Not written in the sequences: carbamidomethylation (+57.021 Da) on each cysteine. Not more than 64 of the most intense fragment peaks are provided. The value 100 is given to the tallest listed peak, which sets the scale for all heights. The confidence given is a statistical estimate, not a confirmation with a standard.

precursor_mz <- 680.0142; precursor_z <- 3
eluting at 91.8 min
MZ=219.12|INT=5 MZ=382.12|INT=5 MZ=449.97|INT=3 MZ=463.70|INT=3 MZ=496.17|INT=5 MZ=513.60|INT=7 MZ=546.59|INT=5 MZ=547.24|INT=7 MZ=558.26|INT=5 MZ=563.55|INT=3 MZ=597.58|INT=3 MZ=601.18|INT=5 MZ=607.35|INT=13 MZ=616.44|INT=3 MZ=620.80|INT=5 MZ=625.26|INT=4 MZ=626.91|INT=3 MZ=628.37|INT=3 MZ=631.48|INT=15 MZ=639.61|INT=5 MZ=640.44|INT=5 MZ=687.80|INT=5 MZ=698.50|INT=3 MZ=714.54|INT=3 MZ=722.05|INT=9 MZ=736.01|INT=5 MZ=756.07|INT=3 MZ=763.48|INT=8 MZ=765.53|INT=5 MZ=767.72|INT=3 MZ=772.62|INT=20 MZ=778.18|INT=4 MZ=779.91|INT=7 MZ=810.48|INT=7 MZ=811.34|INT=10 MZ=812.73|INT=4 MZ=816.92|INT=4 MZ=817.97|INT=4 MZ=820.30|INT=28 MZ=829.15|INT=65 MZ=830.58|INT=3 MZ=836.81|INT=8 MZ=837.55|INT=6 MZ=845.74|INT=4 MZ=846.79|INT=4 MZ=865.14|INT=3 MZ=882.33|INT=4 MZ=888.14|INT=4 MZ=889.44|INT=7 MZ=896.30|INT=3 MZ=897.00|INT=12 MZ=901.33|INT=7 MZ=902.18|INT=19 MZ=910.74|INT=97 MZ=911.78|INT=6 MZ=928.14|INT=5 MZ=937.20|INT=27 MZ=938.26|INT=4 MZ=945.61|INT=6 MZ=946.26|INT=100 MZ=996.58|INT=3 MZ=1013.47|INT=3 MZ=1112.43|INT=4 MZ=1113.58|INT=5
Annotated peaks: 219.12 -> y(2), 382.12 -> y(3), 811.34 -> y(7), 1013.47 -> y(9), 1112.43 -> y(10), 628.37 -> b(5), 722.05 -> b(13)++, 772.62 -> b(14)++, 829.15 -> b(15)++, 910.74 -> b(16)++, 946.26 -> b(17)++, 763.48 -> b(14)-H2O++, 937.20 -> b(17)-H2O++, 820.30 -> b(15)-H2O++ or b(15)-NH3++
Match: VMRQIQGLVDSNTTLYAE [almost certain]
Elemental formula: C87H144N24O30S; Calculated monoisotopic mass: 2037.0201 Da; Precursor mass error: +0.3 ppm; Explained intensity: 59%; Bonds covered: 9 of 17; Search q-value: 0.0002; Protein match: Probable pyruvate decarboxylase Pdc101 (pdc101, Q92345); Protein positions: 376-393; Stretches of unproven order: V1-I5, Q6-L8, D10-S11, N12-T13

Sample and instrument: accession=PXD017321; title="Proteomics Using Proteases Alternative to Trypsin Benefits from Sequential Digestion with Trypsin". Sample source (organism): Schizosaccharomyces pombe OY26. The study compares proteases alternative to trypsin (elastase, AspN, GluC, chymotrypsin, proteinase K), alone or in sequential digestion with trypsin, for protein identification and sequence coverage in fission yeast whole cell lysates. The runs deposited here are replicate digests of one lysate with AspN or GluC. Conditions of this sample: strain: oy26; material: whole cell lysate; extract: in-gel digest with GluC. The protease here was Glu-C. Instrument and fragmentation method: LTQ Orbitrap Elite, CID. MS2 resolution: low (0.5 m/z tolerance).